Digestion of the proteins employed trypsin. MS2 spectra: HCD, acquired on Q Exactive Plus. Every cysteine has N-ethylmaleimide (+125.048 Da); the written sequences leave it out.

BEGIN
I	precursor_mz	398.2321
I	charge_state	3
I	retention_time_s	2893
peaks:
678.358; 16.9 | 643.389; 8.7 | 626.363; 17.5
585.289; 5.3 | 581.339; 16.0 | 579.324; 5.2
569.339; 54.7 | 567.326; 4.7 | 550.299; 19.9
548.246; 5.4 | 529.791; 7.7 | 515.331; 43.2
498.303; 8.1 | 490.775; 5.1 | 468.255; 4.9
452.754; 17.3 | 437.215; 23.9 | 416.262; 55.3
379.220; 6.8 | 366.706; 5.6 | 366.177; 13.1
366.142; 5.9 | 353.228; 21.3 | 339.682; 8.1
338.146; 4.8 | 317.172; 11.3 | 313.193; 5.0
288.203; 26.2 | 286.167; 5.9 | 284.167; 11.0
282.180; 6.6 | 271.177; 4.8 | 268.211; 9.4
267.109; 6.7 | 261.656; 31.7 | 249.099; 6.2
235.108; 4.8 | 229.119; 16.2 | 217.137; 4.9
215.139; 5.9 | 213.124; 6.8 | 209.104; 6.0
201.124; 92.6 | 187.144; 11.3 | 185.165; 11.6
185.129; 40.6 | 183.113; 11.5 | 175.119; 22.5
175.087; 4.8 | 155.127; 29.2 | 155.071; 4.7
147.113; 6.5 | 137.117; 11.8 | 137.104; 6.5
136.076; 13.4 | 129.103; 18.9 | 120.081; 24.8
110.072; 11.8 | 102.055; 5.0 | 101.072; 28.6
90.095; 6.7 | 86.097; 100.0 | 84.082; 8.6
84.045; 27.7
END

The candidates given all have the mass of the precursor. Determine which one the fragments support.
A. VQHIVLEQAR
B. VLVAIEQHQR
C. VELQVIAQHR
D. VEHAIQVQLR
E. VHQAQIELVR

The answer is D, VEHAIQVQLR. Matched fragment ions of the b and y series: 1 for A, 2 for B, 3 for C, 11 for D and 1 for E.

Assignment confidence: 0.99
Labelled peaks: {"84.045": "E-H2O immonium", "86.097": "L/I immonium", "101.072": "Q immonium", "102.055": "E immonium", "110.072": "H immonium", "175.119": "y1", "185.129": "internal AI", "201.124": "a2", "209.104": "internal HA", "229.119": "b2", "249.099": "internal EH-H2O", "267.109": "internal EH", "271.177": "y2-NH3", "288.203": "y2", "338.146": "internal EHA", "339.682": "b6++", "366.177": "b3", "416.262": "y3", "437.215": "b4", "498.303": "y4-NH3", "515.331": "y4", "550.299": "b5", "626.363": "y5-NH3", "643.389": "y5", "678.358": "b6"}